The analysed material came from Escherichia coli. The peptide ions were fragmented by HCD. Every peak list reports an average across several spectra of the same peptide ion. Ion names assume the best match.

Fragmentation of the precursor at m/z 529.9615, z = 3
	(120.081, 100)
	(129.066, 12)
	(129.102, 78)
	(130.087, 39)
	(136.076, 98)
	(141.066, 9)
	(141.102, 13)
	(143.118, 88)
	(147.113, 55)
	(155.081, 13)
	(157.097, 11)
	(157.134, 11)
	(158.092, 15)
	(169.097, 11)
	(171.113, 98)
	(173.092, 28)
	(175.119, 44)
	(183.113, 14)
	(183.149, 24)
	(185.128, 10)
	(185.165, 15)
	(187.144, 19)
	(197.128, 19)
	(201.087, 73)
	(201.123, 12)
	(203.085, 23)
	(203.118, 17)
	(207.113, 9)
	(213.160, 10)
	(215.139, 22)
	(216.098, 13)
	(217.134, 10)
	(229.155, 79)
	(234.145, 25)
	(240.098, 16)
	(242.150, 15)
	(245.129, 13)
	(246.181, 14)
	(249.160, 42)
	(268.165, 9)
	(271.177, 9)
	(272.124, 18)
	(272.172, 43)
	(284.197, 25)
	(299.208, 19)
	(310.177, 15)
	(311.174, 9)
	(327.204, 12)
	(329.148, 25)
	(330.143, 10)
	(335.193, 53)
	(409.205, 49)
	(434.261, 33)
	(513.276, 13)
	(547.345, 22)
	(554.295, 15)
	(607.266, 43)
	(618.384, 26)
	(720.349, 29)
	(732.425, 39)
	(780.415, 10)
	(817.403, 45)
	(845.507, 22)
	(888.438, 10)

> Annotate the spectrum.
- 171.113: b(2)
- 143.118: a(2)
- 129.102: y(1)-H2O
- 147.113: y(1)
- 335.193: y(3)
- 732.425: y(7)
- 130.087: y(1)-NH3
- 434.261: y(4)
- 618.384: y(6)
- 284.197: int. ALV
- 234.145: y(2)
- 547.345: y(5)
- 845.507: y(8)
- 299.208: a(4)
- 327.204: b(4)
- 330.143: int. NSQ

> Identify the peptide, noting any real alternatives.
#1 VAGVSNSQLNALVTSK	0.99